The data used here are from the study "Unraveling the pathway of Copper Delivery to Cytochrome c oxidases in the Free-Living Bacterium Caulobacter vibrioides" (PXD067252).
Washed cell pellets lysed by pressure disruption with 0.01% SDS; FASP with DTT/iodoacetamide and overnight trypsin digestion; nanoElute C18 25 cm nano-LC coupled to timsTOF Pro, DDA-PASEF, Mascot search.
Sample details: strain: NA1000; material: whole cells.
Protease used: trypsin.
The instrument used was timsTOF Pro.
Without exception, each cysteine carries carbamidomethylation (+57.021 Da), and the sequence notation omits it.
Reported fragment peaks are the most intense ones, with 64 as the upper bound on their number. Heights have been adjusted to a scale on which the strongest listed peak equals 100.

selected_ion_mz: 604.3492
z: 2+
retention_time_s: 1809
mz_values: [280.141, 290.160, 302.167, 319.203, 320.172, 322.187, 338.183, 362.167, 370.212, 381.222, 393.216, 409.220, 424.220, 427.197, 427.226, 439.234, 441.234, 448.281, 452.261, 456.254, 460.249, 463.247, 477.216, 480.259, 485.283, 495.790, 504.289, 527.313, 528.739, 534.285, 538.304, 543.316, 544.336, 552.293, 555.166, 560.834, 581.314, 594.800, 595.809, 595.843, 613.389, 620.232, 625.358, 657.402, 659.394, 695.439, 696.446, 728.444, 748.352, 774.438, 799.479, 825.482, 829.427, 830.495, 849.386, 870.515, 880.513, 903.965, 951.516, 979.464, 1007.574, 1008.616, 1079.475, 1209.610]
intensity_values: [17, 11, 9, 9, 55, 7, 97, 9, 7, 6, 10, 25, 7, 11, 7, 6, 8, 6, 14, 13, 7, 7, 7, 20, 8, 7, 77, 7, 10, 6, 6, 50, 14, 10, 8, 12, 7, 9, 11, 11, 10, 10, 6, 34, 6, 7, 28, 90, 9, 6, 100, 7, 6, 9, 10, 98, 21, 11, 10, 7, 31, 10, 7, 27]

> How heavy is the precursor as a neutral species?
In daltons, 1206.684, from (m/z − 1.00728) × 2.

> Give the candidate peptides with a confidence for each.
SLHAAALANLAR, probability 99%

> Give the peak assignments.
280.141 int HAA | 320.172 b3-H2O | 322.187 int LHA | 338.183 b3 | 381.222 a4 | 409.220 b4 | 452.261 a5 | 456.254 y4-NH3 | 480.259 b5 | 504.289 y10(2+) | 560.834 y11(2+) | 657.402 y6 | 728.444 y7 | 799.479 y8 | 870.515 y9 | 1007.574 y10

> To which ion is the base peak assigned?
m/z: 799.479 | Ion: y8 | Description: the last 8 residues (AALANLAR), charge 1+

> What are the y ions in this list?
y6, y7, y8, y9, y10 and y11.

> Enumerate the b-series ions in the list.
b3, b4 and b5.